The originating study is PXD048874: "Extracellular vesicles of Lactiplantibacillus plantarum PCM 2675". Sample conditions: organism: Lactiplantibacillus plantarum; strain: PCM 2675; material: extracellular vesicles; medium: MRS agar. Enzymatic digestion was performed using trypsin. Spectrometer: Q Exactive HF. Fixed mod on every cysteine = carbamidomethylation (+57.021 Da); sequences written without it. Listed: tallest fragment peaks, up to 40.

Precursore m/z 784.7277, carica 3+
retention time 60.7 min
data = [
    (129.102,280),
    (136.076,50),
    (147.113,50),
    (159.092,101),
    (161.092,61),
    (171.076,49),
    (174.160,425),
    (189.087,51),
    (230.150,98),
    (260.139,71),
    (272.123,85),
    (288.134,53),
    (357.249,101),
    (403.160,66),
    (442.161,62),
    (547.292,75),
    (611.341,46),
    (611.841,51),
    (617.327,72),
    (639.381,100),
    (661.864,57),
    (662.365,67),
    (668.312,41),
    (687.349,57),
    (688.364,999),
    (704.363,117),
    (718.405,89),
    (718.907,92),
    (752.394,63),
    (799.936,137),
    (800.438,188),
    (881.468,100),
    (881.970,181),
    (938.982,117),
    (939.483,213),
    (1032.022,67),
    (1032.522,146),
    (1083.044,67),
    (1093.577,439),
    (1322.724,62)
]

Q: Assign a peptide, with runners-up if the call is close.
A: TSTWDYYITKPGWNPNAPLK, probability 99%

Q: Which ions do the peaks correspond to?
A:
* 147.113 = y1
* 357.249 = y3
* 639.381 = y6
* 1093.577 = y10
* 547.292 = y10^2
* 611.341 = y11^2
* 1322.724 = y12
* 661.864 = y12^2
* 718.405 = y13^2
* 799.936 = y14^2
* 881.468 = y15^2
* 938.982 = y16^2
* 1032.022 = y17^2
* 189.087 = b2
* 129.102 = y1-H2O
* 171.076 = b2-H2O
* 272.123 = b3-H2O
* 161.092 = a2
* 403.160 = TWD internal
* 442.161 = DYY internal
* 136.076 = Imm-Y
* 159.092 = Imm-W
* 611.841 = y11^2 13C
* 662.365 = y12^2 13C
* 718.907 = y13^2 13C
* 800.438 = y14^2 13C
* 881.970 = y15^2 13C
* 939.483 = y16^2 13C
* 1032.522 = y17^2 13C

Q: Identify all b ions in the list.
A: b2.

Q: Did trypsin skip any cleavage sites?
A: No.